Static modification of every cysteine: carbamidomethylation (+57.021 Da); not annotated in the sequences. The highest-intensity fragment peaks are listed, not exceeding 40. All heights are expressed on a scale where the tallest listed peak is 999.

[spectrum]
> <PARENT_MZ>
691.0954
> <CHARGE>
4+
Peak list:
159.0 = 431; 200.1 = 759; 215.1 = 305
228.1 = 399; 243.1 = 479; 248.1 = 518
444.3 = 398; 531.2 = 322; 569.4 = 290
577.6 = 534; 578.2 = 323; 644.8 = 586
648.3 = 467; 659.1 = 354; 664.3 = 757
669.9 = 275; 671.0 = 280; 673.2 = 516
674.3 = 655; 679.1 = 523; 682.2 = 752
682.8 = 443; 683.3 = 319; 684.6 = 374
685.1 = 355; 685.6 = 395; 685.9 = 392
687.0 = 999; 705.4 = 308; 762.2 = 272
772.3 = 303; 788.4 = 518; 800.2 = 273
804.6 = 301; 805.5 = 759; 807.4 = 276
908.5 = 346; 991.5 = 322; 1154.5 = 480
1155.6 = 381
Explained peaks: nothing assigned
Candidate sequences: none found
Neutral mass: 2760.352 Da

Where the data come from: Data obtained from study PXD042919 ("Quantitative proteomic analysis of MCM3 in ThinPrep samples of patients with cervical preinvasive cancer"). Organism: Homo sapiens. Sample conditions: material: cervical cytology cells (ThinPrep liquid-based sample); method: Orbitrap Fusion Lumos, DDA. Protein cleavage by trypsin. Low-resolution MS/MS; allow 0.5 m/z on fragment masses.